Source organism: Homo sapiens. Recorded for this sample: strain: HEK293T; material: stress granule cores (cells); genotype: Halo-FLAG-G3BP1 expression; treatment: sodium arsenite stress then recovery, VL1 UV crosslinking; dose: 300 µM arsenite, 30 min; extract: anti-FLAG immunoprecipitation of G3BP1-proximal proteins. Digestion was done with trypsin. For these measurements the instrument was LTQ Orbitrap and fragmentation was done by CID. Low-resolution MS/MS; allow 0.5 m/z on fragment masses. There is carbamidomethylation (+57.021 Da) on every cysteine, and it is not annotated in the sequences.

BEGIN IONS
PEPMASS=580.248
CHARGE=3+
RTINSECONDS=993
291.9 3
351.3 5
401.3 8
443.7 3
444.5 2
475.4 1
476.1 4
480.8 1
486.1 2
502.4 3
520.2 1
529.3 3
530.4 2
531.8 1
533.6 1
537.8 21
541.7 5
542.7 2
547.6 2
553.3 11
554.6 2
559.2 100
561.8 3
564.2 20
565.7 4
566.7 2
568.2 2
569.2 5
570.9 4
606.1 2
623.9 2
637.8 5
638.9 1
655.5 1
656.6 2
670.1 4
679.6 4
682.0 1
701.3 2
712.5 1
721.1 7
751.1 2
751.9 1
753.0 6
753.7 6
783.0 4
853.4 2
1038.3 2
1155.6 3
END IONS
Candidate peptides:
- SM(+15.99)M(+15.99)GEREGQHYPER 0.99
Formula: C69H107N23O26S2 | Share of listed intensity explained: 20% | Cleavages seen: 8 of 13 | Protein match: Scaffold attachment factor B1 (SAFB, Q15424) | Protein's organism: Homo sapiens | Neutral mass: 1737.722 Da | Residues whose order the peaks leave open: S1-M2, G4-E5, R6-E7, G8-Q9, P12-E13
Peaks accounted for: 401.3 [y3] | 564.2 [y4] | 351.3 [y5^2] | 443.7 [y7^2] | 679.6 [y11^2] | 753.0 [y12^2] | 502.4 [y12^3] | 568.2 [b5] | 853.4 [b7] | 783.0 [b13^2]